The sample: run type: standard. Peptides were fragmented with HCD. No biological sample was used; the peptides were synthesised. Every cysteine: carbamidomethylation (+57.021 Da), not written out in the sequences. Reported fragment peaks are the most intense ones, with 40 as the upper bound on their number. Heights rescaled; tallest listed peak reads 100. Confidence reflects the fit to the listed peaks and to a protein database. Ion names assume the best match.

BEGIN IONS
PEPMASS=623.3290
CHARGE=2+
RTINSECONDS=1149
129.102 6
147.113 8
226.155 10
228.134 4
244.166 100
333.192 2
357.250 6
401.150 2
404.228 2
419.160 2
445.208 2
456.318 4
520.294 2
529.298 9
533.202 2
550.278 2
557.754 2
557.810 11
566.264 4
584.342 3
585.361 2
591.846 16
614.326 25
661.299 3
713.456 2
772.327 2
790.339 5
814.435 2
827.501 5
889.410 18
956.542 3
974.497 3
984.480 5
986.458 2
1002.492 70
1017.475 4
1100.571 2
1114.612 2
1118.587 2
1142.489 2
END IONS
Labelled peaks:
- y1-H2O, 129.10
- y1, 147.11
- y2-H2O, 226.16
- y2, 244.17
- y3, 357.25
- b4-H2O, 401.15
- b4, 419.16
- b8(2+), 445.21
- y4, 456.32
- y9-H2O(2+), 520.29
- y9(2+), 529.30
- b5, 533.20
- b10(2+), 550.28
- y10(2+), 557.81
- y5, 585.36
- parent-H2O(2+), 614.33
- b6, 661.30
- y6, 713.46
- b7-H2O, 772.33
- b7, 790.34
- y7, 827.50
- b8, 889.41
- y8, 956.54
- a9, 974.50
- b9-H2O, 984.48
- b9, 1002.49
- y10, 1114.61
Leading candidate: MGTENKEVIPK (confidence 99%)
PTMs: none
Order not shown by the fragments: none